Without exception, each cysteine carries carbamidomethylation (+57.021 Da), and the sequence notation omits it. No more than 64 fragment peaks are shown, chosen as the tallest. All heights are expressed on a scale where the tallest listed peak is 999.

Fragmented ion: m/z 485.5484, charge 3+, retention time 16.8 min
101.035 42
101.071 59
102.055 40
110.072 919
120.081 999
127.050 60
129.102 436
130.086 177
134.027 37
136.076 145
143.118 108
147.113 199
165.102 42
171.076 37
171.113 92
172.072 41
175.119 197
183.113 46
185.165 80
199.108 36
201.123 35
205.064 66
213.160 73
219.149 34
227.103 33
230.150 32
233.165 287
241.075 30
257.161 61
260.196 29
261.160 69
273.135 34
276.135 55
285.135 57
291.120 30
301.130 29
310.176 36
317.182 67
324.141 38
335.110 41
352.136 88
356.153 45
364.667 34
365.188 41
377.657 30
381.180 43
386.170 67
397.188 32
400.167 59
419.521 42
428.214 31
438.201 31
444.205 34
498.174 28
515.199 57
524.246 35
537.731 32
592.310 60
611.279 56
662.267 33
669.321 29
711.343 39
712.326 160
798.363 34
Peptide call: (+43.01)-GNHYFHFQSM(+15.99)K (0.70); alternatively anything else (0.30)
Measured neutral mass: 1453.623 Da
Fragment assignments:
101.035 42 b1
101.071 59 Q immonium
102.055 40 unassigned
110.072 919 H immonium
120.081 999 F immonium
127.050 60 unassigned
129.102 436 y1-H2O
130.086 177 y1-NH3
134.027 37 unassigned
136.076 145 Y immonium
143.118 108 unassigned
147.113 199 y1
165.102 42 unassigned
171.076 37 unassigned
171.113 92 unassigned
172.072 41 unassigned
175.119 197 unassigned
183.113 46 unassigned
185.165 80 unassigned
199.108 36 unassigned
201.123 35 unassigned
205.064 66 unassigned
213.160 73 unassigned
219.149 34 unassigned
227.103 33 unassigned
230.150 32 y2-CH4SO
233.165 287 unassigned
241.075 30 unassigned
257.161 61 unassigned
260.196 29 unassigned
261.160 69 unassigned
273.135 34 int(HY-CO)
276.135 55 int(FQ)
285.135 57 int(FH)
291.120 30 unassigned
301.130 29 int(HY)
310.176 36 unassigned
317.182 67 y3-CH4SO
324.141 38 a3
335.110 41 b3-NH3
352.136 88 b3
356.153 45 unassigned
364.667 34 unassigned
365.188 41 y6-CH4SO++
377.657 30 unassigned
381.180 43 y3
386.170 67 unassigned
397.188 32 y6++
400.167 59 b6++
419.521 42 unassigned
428.214 31 unassigned
438.201 31 unassigned
444.205 34 unassigned
498.174 28 b4-NH3
515.199 57 b4
524.246 35 unassigned
537.731 32 b8++
592.310 60 y5-CH4SO
611.279 56 unassigned
662.267 33 b5
669.321 29 unassigned
711.343 39 unassigned
712.326 160 unassigned
798.363 34 unassigned

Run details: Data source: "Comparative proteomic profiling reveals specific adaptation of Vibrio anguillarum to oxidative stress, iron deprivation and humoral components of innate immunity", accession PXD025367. Recorded for this sample: organism: Vibrio anguillarum. Digestion of the proteins employed trypsin. Instrument: Q Exactive; fragmentation: HCD.